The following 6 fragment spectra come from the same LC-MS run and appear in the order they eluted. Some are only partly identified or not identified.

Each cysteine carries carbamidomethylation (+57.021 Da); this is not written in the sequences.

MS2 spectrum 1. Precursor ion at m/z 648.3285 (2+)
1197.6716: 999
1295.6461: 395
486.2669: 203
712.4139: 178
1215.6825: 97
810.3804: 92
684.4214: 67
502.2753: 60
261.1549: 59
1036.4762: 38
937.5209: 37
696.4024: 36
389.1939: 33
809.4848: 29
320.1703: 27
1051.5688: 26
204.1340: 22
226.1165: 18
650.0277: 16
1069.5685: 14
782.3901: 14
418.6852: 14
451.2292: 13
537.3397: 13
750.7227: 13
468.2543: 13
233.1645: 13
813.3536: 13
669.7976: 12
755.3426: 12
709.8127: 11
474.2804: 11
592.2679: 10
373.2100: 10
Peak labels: 204.1340 is y2+ +GK, 261.1549 is y3+ +G, 486.2669 is y5+ +PQ, 696.4024 is y7+ +PL, 809.4848 is y8+ +L, 320.1703 is b2+ +RY, 810.3804 is b6+, 389.1939 is b3-H3PO4+, 502.2753 is b4-H3PO4+, 712.4139 is b6-H3PO4+, 937.5209 is b8-H3PO4+, 1051.5688 is b10-H3PO4+, 782.3901 is a6+, 1295.6461 is precursor+
Best hit: RYS(+79.97)LPLPQGGK
How sure: 99%
Modifications: phosphorylation on S3; Calculated monoisotopic mass: 1294.6435 Da; Cleavages seen: 6 of 10; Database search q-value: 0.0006

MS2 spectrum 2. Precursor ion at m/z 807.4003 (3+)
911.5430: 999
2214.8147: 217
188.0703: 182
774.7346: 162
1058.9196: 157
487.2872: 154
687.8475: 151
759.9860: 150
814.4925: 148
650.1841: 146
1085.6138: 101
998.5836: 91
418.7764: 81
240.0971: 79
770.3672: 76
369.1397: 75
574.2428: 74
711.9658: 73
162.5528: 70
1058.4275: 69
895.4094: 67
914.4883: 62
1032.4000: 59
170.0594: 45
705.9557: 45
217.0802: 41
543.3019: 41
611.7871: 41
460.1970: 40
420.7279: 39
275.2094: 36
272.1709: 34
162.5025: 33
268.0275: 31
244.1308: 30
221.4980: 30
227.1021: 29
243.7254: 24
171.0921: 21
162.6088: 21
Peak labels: 272.1709 is y2+ +PR, 814.4925 is y7+, 911.5430 is y8+ +P, 998.5836 is y9+ +S, 1085.6138 is y10+ +S, 543.3019 is y10++, 217.0802 is b2+ +SE, 460.1970 is b4+ +DK, 574.2428 is b5+ +N, 770.3672 is b7+ +PV, 774.7346 is precursor-H3PO4+++, 244.1308 is int DK
Best hit: SEDKNPVSS(+79.97)PTLSSPPFGLKPR
How sure: 60%
Could also be: SEDKNPVS(+79.97)SPTLSSPPFGLKPR 15%; SEDKNPVSSPT(+79.97)LSSPPFGLKPR 10%

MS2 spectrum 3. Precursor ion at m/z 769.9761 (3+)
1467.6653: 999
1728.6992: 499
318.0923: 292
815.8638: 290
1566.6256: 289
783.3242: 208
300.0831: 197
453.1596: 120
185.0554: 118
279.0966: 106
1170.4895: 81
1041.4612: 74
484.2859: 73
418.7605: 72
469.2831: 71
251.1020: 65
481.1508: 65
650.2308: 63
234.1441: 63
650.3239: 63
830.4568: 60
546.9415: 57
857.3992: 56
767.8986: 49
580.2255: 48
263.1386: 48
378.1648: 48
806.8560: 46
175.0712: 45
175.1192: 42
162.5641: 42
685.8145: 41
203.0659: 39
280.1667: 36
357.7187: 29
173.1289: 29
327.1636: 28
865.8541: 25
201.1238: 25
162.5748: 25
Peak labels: 234.1441 is y2+ +SK, 484.2859 is y4+ +HI, 857.3992 is y7+ +EED, 783.3242 is y13++, 1728.6992 is y14+ +Y, 203.0659 is b2+ +DS, 318.0923 is b3+ +D, 481.1508 is b4+ +Y, 580.2255 is b5+ +V, 1170.4895 is y10-H3PO4+, 1467.6653 is y13-H3PO4+, 815.8638 is y14-H3PO4++, 185.0554 is b2-H2O+, 300.0831 is b3-H2O+, 175.0712 is a2+, 453.1596 is a4+, 173.1289 is int SL-CO, 201.1238 is int SL, 251.1020 is int DY-CO, 263.1386 is int YV, 279.0966 is int DY, 378.1648 is int DYV
Best hit: DSDYVYPSLES(+79.97)DEEDHISK
How sure: 80%
Could also be: DSDYVYPS(+79.97)LESDEEDHISK 20%
Protein: Histone lysine demethylase PHF8 (LOC113065491, A0A6P6M9I3)

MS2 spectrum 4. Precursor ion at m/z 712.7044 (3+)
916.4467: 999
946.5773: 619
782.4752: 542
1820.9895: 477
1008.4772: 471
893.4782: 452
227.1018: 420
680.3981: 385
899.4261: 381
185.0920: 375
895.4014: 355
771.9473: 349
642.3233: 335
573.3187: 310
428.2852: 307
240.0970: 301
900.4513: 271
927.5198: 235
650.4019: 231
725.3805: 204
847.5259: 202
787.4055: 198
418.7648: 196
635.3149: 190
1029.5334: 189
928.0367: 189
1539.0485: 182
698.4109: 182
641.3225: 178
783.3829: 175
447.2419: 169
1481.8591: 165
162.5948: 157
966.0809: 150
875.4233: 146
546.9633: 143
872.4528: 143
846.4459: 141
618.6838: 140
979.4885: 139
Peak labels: 847.5259 is y7+, 946.5773 is y8+ +V, 698.4109 is y12++, 771.9473 is y13++ +F, 185.0920 is b2+ +SP, 927.5198 is y16-H3PO4++
Best hit: SPS(+79.97)ELFAQHIVTIVHHIK
How sure: 85%
Modifications: phosphorylation on S3; Calculated monoisotopic mass: 2135.0929 Da; Cleavages seen: 5 of 17; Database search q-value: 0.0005

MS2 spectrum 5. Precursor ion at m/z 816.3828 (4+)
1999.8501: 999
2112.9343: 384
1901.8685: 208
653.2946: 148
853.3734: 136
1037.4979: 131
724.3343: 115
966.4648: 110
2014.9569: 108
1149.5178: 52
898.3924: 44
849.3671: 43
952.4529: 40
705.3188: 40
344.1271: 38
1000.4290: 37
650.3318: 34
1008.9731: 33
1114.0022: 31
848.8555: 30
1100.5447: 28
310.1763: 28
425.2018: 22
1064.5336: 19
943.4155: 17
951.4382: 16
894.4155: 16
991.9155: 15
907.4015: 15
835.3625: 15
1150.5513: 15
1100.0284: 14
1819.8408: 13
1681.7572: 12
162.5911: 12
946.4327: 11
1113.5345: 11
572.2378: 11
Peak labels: 310.1763 is y2+ +YK, 425.2018 is y3+ +D, 653.2946 is y5+ +PM, 724.3343 is y6+ +A, 853.3734 is y7+ +E, 966.4648 is y8+ +L, 1037.4979 is y9+ +A, 952.4529 is b8+, 572.2378 is b14+++, 907.4015 is b15++ +V, 1999.8501 is b17+ +AD, 1000.4290 is b17++, 2112.9343 is b18+ +L, 835.3625 is y7-H2O+, 848.8555 is b14-H2O++, 898.3924 is b15-H2O++, 1901.8685 is b17-H3PO4+, 951.4382 is b17-H3PO4++, 991.9155 is b17-NH3++, 2014.9569 is b18-H3PO4+, 1064.5336 is b19-H3PO4++, 1100.0284 is b20-H3PO4++, 344.1271 is int PMD
Best hit: VTQREHSNEHVTES(+79.97)VADLLALEAPMDYK
How sure: 40%
Could also be: VTQREHSNEHVT(+79.97)ESVADLLALEAPMDYK 25%; VTQREHS(+79.97)NEHVTESVADLLALEAPMDYK 15%; VT(+79.97)QREHSNEHVTESVADLLALEAPMDYK 5%

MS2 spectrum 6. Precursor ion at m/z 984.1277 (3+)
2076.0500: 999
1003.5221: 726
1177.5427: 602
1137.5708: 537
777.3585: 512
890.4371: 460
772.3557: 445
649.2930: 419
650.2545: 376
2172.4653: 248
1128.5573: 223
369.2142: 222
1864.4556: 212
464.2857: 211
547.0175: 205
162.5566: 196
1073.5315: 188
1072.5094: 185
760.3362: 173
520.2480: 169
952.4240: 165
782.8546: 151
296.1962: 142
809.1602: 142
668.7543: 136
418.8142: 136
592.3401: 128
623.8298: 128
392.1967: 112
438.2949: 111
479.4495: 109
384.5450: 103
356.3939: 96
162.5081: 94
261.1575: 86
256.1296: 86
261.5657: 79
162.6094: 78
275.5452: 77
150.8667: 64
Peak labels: 261.1575 is y2+ +NK, 392.1967 is y3+ +M, 520.2480 is y4+ +Q, 649.2930 is y5+ +E, 777.3585 is y6+ +Q, 890.4371 is y7+ +I, 1003.5221 is y8+ +L, 2076.0500 is y17+, 760.3362 is y6-NH3+, 1177.5427 is y19-NH3++, 256.1296 is b3-H3PO4+, 369.2142 is b4-H3PO4+
Best hit: VSS(+79.97)LLQS(+79.97)PSFREELDVLIQEQMNK
How sure: 45%
Could also be: VS(+79.97)SLLQS(+79.97)PSFREELDVLIQEQMNK 40%
Protein: Beta-adducin-like (LOC113048732, A0A6P6K2D1)

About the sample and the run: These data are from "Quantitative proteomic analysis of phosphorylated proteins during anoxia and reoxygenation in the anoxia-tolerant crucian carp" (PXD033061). The sample under study is from Carassius carassius. The study asks how protein phosphorylation in the brain and liver of the anoxia-tolerant crucian carp changes during anoxia and reoxygenation. Fish were kept 5 days in normoxia, 5 days in anoxia, or 5 days in anoxia followed by 1 day of reoxygenation, and phosphopeptides were quantified label-free. This deposit holds only brain runs. Experimental condition: material: brain; extract: phosphopeptides (TiO2 enrichment). Peptides were generated by digestion with trypsin. Instrument for these spectra: Q Exactive.